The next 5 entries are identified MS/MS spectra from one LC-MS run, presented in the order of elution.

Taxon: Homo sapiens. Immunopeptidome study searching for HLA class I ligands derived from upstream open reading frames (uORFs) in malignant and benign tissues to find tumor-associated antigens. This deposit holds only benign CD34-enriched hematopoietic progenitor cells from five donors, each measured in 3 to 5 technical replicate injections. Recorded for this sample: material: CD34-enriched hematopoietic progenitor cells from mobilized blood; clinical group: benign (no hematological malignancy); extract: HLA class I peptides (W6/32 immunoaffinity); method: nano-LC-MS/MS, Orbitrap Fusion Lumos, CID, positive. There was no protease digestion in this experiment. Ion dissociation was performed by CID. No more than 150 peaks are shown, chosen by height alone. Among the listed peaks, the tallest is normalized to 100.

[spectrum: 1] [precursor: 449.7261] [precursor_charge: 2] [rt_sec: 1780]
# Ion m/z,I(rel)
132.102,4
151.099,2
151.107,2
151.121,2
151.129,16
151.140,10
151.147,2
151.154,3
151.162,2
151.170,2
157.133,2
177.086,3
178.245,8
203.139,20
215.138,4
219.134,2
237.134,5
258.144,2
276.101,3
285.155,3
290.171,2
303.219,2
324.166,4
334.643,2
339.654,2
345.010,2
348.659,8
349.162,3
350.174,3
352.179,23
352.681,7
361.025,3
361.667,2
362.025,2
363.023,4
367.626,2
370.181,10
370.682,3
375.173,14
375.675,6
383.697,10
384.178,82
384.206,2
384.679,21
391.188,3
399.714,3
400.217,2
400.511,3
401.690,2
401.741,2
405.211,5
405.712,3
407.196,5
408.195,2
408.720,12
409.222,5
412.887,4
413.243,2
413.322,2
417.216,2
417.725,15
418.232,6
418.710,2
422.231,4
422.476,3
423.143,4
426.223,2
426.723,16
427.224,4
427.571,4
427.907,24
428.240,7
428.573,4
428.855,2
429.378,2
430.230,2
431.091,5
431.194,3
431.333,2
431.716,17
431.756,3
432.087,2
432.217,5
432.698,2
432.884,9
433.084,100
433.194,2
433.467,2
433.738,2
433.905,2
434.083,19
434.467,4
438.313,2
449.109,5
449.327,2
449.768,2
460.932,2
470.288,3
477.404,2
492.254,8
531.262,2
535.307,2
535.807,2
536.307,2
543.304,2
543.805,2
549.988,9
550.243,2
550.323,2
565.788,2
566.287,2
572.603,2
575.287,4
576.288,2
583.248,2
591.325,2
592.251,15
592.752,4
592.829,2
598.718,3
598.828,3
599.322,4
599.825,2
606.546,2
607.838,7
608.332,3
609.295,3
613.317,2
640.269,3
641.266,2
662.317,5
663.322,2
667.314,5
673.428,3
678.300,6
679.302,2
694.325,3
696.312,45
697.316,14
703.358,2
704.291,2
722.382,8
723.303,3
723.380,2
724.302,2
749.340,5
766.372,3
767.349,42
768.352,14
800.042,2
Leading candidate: VHSPAGM(ox)AL
Probability correct: 99%
Theoretical neutral mass: 897.4378 Da
Bond coverage: 6 of 8
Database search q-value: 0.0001
Explained peaks:
mz,ion
132.102,y1
203.139,y2
350.174,y3
407.196,y4
575.287,y6
662.317,y7
237.134,b2
324.166,b3
492.254,b5
696.312,b7
348.659,b7++
767.349,b8
384.178,b8++
391.188,y8-H2O++
531.262,b6-H2O
678.300,b7-H2O
339.654,b7-H2O++
749.340,b8-H2O
375.173,b8-H2O++
417.725,prec-CH4SO++
276.101,internal AGM(ox)
349.162,b7++ isotope
375.675,b8-H2O++ isotope
384.679,b8++ isotope
576.288,y6 isotope
663.322,y7 isotope
679.302,b7-H2O isotope
697.316,b7 isotope
768.352,b8 isotope

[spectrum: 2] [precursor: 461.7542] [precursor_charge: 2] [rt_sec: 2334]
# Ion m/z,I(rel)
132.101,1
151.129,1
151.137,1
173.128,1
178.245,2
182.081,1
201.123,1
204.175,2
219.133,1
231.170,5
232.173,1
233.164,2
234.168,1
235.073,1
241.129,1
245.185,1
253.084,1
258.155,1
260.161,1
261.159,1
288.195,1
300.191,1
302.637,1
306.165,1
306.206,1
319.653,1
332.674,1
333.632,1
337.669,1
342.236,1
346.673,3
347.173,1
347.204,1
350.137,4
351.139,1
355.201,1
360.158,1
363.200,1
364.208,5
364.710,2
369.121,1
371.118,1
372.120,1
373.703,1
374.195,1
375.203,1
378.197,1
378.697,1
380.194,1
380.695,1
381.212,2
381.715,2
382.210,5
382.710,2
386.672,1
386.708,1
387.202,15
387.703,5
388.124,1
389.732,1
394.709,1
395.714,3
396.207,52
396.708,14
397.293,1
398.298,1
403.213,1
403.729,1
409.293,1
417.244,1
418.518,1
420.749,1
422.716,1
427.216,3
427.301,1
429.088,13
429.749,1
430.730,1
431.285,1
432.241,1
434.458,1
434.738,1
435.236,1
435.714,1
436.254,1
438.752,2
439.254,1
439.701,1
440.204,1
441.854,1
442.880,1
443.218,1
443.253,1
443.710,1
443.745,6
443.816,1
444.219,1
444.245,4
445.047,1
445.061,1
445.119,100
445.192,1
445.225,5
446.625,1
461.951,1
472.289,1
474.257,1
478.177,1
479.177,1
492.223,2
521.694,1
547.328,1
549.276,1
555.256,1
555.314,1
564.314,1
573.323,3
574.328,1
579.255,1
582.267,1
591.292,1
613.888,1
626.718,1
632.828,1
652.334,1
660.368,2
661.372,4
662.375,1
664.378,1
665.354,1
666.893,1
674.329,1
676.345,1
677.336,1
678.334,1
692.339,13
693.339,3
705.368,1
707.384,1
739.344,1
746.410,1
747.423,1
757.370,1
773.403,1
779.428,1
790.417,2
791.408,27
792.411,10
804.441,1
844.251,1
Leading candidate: TRSM(ox)SLVL
Probability correct: 90%
Theoretical neutral mass: 921.4954 Da
Bond coverage: 5 of 7
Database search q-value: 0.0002
Explained peaks:
mz,ion
132.101,y1
231.170,y2
431.285,y4
665.354,y6
258.155,b2
492.223,b4
579.255,b5
692.339,b6
346.673,b6++
791.408,b7
396.207,b7++
241.129,b2-NH3
674.329,b6-H2O
337.669,b6-H2O++
773.403,b7-H2O
387.202,b7-H2O++
173.128,internal SL-CO
201.123,internal SL
235.073,internal SM(ox)
300.191,internal SLV
232.173,y2 isotope
347.173,b6++ isotope
387.703,b7-H2O++ isotope
396.708,b7++ isotope
693.339,b6 isotope
792.411,b7 isotope

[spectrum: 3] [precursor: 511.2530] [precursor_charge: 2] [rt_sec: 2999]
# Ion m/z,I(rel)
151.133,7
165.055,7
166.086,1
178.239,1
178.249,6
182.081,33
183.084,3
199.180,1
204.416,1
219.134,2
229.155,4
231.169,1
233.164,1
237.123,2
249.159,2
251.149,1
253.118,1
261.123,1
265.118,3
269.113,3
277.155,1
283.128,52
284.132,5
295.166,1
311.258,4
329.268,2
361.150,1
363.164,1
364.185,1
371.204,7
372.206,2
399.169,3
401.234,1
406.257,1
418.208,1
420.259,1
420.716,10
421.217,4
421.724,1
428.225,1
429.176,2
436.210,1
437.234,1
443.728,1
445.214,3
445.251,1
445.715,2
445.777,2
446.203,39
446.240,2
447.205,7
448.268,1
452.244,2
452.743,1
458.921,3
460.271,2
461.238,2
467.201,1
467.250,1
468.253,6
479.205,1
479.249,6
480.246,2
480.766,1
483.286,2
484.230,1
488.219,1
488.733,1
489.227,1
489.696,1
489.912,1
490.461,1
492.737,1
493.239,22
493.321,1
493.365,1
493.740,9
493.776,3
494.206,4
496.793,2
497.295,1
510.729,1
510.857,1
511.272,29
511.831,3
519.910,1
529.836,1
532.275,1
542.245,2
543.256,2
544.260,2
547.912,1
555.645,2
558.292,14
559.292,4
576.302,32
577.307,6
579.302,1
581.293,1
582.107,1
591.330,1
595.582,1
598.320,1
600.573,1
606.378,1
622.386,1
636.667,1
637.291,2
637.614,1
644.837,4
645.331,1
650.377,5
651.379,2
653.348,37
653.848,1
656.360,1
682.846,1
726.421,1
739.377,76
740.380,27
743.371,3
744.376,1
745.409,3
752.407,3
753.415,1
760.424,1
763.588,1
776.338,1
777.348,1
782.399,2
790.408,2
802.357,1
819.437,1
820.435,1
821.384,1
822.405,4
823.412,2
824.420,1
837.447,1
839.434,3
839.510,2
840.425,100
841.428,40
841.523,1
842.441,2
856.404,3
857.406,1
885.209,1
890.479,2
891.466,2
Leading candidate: YPGQPPVTY
Probability correct: 98%
Theoretical neutral mass: 1020.4916 Da
Bond coverage: 5 of 8
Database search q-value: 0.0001
Explained peaks:
mz,ion
182.081,y1
283.128,y2
479.249,y4
576.302,y5
261.123,b2
446.203,b4
543.256,b5
739.377,b7
840.425,b8
265.118,y2-H2O
364.185,y3-H2O
461.238,y4-H2O
558.292,y5-H2O
743.371,y7-H2O
429.176,b4-NH3
418.208,a4
183.084,y1 isotope
284.132,y2 isotope
447.205,b4 isotope
544.260,b5 isotope
559.292,y5-H2O isotope
577.307,y5 isotope
740.380,b7 isotope
744.376,y7-H2O isotope
841.428,b8 isotope

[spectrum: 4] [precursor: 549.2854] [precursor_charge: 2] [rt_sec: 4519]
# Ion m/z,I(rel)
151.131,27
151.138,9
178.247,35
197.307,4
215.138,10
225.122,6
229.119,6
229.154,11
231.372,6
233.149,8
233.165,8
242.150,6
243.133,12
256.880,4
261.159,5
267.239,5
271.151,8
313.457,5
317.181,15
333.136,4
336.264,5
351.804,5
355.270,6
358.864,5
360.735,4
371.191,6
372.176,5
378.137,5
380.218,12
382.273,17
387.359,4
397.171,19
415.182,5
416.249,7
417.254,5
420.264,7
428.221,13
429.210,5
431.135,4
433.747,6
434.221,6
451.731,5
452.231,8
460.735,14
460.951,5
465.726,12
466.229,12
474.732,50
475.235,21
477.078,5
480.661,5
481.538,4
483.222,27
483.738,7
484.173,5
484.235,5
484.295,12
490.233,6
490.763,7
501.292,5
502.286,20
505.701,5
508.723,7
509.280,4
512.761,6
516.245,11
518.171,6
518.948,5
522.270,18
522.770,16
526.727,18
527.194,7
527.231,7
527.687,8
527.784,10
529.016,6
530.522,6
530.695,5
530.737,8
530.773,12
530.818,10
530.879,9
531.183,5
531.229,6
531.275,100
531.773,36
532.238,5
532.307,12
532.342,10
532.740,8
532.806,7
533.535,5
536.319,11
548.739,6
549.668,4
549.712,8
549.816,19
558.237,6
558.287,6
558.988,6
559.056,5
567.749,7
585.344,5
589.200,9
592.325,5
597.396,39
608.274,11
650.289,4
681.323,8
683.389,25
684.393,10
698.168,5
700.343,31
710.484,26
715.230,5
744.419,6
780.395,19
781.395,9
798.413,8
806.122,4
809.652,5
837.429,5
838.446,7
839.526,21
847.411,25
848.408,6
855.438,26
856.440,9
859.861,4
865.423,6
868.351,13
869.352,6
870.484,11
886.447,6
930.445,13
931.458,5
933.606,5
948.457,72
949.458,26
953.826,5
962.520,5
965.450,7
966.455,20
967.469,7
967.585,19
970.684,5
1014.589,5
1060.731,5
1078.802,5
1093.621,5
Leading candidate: ELGDFRFTL
Probability correct: 99%
Theoretical neutral mass: 1096.5553 Da
Bond coverage: 7 of 8
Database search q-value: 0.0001
Explained peaks:
mz,ion
233.149,y2
380.218,y3
536.319,y4
683.389,y5
798.413,y6
855.438,y7
428.221,y7++
243.133,b2
415.182,b4
865.423,b7
483.738,b8++
780.395,y6-H2O
837.429,y7-H2O
225.122,b2-H2O
397.171,b4-H2O
700.343,b6-H2O
847.411,b7-H2O
948.457,b8-H2O
474.732,b8-H2O++
215.138,a2
475.235,b8-H2O++ isotope
484.235,b8++ isotope
684.393,y5 isotope
781.395,y6-H2O isotope
848.408,b7-H2O isotope
856.440,y7 isotope
949.458,b8-H2O isotope
Apparently also in the isolation window: KLIEILEQL, charge 2, m/z 549.84; its peaks: b3 355.270, y4 502.286, b5 597.396, b6 710.484, b7 839.526, b8 967.585

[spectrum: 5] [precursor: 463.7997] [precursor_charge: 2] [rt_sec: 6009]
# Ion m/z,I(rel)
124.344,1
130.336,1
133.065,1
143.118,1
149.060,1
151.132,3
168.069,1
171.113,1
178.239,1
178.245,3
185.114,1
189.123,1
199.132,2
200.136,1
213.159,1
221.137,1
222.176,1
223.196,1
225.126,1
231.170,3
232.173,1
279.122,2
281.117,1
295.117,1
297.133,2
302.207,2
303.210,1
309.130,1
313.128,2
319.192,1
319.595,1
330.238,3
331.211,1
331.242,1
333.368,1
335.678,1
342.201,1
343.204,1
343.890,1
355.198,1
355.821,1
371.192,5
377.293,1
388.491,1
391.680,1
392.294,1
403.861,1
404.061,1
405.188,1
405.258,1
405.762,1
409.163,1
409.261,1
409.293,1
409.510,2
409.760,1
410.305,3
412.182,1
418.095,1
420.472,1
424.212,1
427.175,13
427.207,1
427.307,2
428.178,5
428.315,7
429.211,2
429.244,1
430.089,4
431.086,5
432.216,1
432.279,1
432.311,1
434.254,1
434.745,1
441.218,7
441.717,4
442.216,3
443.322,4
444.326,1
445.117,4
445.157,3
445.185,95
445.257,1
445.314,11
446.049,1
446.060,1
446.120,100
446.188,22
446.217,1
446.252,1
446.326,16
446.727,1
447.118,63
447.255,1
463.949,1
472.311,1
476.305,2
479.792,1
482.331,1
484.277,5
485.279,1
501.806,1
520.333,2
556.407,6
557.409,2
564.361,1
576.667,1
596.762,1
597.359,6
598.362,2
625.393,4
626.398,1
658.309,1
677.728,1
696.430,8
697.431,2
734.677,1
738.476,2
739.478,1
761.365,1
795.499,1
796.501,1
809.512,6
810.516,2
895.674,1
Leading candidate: GLAEILVLV
Probability correct: 85%
Theoretical neutral mass: 925.5848 Da
Bond coverage: 6 of 8
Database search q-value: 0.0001
Explained peaks:
mz,ion
231.170,y2
330.238,y3
443.322,y4
556.407,y5
171.113,b2
371.192,b4
484.277,b5
597.359,b6
696.430,b7
809.512,b8
213.159,y2-H2O
738.476,y7-H2O
143.118,a2
232.173,y2 isotope
331.242,y3 isotope
444.326,y4 isotope
485.279,b5 isotope
557.409,y5 isotope
598.362,b6 isotope
697.431,b7 isotope
739.478,y7-H2O isotope
810.516,b8 isotope